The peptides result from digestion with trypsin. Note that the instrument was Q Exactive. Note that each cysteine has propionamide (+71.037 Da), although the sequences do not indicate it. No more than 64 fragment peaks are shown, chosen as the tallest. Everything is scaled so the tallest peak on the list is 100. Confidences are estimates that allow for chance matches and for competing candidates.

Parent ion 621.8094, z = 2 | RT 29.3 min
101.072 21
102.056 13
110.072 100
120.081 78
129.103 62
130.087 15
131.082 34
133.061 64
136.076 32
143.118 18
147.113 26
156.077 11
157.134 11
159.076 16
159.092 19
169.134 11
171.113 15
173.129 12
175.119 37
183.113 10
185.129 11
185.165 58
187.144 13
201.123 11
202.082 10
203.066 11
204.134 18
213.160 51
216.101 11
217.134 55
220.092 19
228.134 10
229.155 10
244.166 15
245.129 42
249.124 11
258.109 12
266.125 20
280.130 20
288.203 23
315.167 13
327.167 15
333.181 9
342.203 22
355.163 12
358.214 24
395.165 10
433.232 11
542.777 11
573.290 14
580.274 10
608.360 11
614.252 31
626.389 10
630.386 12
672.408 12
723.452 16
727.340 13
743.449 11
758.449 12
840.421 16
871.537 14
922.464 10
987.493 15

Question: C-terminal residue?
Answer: Asparagine, N.

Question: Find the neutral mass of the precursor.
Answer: From (m/z − 1.00728) × 2 we get 1241.604 Da.

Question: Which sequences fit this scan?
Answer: SAPFLIHQESN
Estimated confidence: high

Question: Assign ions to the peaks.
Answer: y1 at 133.061; y2 at 220.092; y5 at 614.252; y6 at 727.340; y7 at 840.421; y8 at 987.493; y9++ at 542.777; b2 at 159.076; y2-H2O at 202.082; y2-NH3 at 203.066; y6-H2O++ at 355.163; a2 at 131.082; a3 at 228.134; PFL internal at 358.214; HQE internal at 395.165; PFLIH internal at 608.360; immonium Q at 101.072; immonium E at 102.056; immonium H at 110.072; immonium F at 120.081